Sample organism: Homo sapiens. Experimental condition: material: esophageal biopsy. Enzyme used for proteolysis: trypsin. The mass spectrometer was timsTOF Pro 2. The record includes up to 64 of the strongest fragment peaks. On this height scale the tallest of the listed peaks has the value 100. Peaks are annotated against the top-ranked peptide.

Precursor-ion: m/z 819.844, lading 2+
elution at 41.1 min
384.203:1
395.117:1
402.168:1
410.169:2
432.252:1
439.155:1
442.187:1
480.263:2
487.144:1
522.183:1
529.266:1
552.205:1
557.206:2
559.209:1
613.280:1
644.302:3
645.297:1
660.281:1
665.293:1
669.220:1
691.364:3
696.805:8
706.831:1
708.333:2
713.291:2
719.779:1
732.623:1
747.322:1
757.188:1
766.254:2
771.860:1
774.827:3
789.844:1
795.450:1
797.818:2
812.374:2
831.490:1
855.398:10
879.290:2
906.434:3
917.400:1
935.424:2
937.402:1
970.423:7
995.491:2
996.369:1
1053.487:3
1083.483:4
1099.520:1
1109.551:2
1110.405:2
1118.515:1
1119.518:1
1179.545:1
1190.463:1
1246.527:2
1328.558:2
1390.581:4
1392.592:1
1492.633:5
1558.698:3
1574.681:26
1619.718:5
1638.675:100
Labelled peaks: 529.266: y(5)+, 644.302: y(6)+ +D, 935.424: y(8)+ +QY, 1392.592: y(11)+ +YM[Oxidation]F, 696.805: y(11)++, 410.169: b(3)+ +M[Oxidation]VY, 557.206: b(4)+ +M[Oxidation], 1110.405: b(8)+, 917.400: y(8)-H2O+
Likeliest peptide: M[Oxidation]VYM[Oxidation]FQYDSTHGK [fairly high, 90%]
Calculated mass: 1637.6854 Da; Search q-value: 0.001; Precursor neutral mass: 1637.673 Da
Another precursor seems to contribute: M[Oxidation]TGSEFDFEEM[Oxidation]KR [z=2] - 522.183: b(5)+, 708.333: y(5)+, 855.398: y(6)+, 970.423: y(7)+